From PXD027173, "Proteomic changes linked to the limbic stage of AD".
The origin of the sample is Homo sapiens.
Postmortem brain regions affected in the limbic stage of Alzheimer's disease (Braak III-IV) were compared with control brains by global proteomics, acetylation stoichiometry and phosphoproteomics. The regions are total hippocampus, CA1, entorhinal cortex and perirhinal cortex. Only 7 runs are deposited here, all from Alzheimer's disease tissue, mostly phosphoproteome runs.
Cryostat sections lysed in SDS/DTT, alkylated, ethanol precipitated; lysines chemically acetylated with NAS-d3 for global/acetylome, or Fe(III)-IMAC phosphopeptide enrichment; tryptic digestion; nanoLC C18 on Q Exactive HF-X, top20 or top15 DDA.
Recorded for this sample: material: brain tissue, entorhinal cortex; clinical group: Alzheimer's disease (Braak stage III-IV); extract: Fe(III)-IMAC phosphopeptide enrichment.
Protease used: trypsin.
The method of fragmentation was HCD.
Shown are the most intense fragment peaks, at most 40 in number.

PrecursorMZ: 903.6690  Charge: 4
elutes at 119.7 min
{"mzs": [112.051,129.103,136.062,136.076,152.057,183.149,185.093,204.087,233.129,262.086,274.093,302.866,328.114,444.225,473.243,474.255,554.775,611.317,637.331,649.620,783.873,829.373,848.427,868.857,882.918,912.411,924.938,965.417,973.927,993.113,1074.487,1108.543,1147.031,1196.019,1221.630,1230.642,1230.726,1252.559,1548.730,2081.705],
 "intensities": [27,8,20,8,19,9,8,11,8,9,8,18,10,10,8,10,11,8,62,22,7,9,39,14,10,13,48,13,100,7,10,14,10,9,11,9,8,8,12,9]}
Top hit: SPPQNIPNPYLEDTVPINVC(cam)GGHSQQQS(ph)PTEK
Estimated probability: 85%
Elemental formula: C151H236N43O56PS
Calculated mass: 3610.6399 Da
Precursor error: +1.9 ppm
Cleavages seen: 8 of 31
From protein: Junctional cadherin 5-associated protein (JCAD, Q9P266)
Protein positions: 348-379
Taxon: Homo sapiens
Neutral mass: 3610.647 Da
Order not shown by the fragments: S1-P2, P3-I6, P7-N8, P9-Y10, E12-V15, P16-I17, N18-S28, P29-K32
Fragment assignments: 474.255 y4; 868.857 y15²⁺; 973.927 y17²⁺ +PI; 649.620 y17³⁺; 1196.019 y21²⁺; 1252.559 y22²⁺ +L; 185.093 b2 +SP; 637.331 b6; 848.427 b8 +PN; 1108.543 b10 +PY; 1221.630 b11 +L; 129.103 y1-H2O; 924.938 y17-H3PO4²⁺; 965.417 y17-NH3²⁺; 1147.031 y21-H3PO4²⁺; 1548.730 b14-H2O; 136.076 imm(Y)